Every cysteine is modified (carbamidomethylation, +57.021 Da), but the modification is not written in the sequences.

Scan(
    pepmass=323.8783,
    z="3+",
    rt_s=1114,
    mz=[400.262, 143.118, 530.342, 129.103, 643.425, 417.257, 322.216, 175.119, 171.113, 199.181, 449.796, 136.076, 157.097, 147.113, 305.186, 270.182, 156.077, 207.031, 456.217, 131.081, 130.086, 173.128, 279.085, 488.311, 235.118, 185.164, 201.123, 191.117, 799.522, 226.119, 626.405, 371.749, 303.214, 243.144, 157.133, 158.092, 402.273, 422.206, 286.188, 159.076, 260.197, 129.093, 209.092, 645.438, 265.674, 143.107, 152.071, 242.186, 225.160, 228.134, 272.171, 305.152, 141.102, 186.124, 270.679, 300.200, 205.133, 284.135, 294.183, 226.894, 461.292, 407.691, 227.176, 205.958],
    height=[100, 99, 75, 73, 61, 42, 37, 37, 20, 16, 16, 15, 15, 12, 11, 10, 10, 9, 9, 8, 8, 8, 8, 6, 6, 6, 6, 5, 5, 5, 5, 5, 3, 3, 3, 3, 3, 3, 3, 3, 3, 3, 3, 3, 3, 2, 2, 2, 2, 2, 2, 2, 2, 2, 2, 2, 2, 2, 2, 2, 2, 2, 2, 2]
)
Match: AVGVIINKR - confident, 99%
Molecular formula: C43H80N14O11
Error: -0.0 ppm
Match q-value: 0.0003
Observed mass: 968.613 Da
Residues the ladder does not order: none
Ion assignments: [(175.119, "y_1"), (303.214, "y_2"), (417.257, "y_3"), (530.342, "y_4"), (265.674, "y_4++"), (643.425, "y_5"), (322.216, "y_5++"), (371.749, "y_6++"), (799.522, "y_7"), (400.262, "y_7++"), (449.796, "y_8++"), (300.200, "y_8+++"), (171.113, "b_2"), (228.134, "b_3"), (158.092, "y_1-NH3"), (286.188, "y_2-NH3"), (626.405, "y_5-NH3"), (143.118, "a_2"), (129.103, "int. VG-CO"), (157.097, "int. VG"), (199.181, "int. II-CO"), (227.176, "int. II"), (243.144, "int. NK"), (270.182, "int. GVI")]

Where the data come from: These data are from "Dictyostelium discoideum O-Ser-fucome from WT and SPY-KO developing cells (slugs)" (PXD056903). This one is from Dictyostelium discoideum. Conditions of this sample: strain: AX3; genotype: wild type; treatment: immunoprecipitation with anti-O-Ser-fucose antibody; extract: anti-FOS immunoprecipitate. Digestion enzyme: trypsin. Acquisition: HCD on Q Exactive Plus.